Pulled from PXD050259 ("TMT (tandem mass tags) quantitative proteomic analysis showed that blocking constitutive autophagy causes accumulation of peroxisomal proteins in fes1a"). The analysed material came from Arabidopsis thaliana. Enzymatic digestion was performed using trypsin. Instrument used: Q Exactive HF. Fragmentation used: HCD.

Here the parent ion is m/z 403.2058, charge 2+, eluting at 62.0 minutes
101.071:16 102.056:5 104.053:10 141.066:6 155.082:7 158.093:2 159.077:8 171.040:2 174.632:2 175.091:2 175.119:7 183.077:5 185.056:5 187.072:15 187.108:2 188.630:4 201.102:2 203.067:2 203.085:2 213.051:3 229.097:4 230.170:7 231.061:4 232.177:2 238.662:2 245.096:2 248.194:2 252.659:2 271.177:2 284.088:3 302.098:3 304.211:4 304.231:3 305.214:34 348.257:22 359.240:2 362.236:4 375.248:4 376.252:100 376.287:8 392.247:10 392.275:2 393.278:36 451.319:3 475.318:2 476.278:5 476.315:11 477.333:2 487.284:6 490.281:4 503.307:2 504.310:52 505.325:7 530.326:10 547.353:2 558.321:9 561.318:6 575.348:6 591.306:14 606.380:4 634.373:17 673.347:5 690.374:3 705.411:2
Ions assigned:
104.053: immonium M
158.093: y1-NH3
175.119: y1
245.096: b2
271.177: y2-NH3
359.240: y3
490.281: y4
561.318: y5
Top candidate: [+42.0106]-AMAMALR [strong, 90%]
Modifications: acetylation on the N-terminus; Calculated monoisotopic mass: 804.3986 Da; Mass error: -1.9 ppm; Bonds covered: 4 of 6; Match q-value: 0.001; Neutral mass: 804.397 Da